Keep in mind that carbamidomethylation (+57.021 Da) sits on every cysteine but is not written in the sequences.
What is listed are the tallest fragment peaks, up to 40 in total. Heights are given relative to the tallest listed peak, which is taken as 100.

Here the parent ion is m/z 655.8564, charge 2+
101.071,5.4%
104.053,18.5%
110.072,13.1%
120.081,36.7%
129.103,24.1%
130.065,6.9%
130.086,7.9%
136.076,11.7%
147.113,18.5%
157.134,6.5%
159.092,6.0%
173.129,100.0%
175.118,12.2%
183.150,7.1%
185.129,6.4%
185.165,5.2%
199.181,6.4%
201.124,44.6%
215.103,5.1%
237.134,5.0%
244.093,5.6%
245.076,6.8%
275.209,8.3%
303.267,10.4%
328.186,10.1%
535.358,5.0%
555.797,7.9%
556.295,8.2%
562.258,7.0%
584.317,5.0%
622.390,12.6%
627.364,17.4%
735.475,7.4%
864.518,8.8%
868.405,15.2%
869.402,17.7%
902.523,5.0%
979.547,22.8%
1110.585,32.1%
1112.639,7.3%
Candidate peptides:
1) SLMDEISFLKK - 0.99
Modifications: none
Elemental formula: C59H99N13O18S
Calculated monoisotopic mass: 1309.6952 Da
Share of listed intensity explained: 65%
Cleavages seen: 8 of 10
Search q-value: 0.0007
Protein match: Neurofilament light polypeptide (NEFL, P07196)
Taxon: Homo sapiens
Neutral mass: 1309.698 Da
Residues the ladder does not order: S1-L2, F8-L9
Marked peaks:
173.129	a2
201.124	b2
120.081	imm(F)
1110.585	y9
129.103	y1-H2O
979.547	y8
147.113	y1
104.053	imm(M)
622.390	y5
864.518	y7
275.209	y2
556.295	y9++ 13C
130.086	y1-NH3
555.797	y9++
735.475	y6
245.076	int. DE
535.358	y4

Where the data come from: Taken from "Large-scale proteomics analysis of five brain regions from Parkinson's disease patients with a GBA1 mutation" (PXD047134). Origin (species): Homo sapiens. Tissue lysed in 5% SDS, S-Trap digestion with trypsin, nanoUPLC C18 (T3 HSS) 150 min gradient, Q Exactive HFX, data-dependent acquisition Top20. Conditions of this sample: material: brain tissue; clinical group: control. Peptides were generated by digestion with trypsin. These are HCD spectra.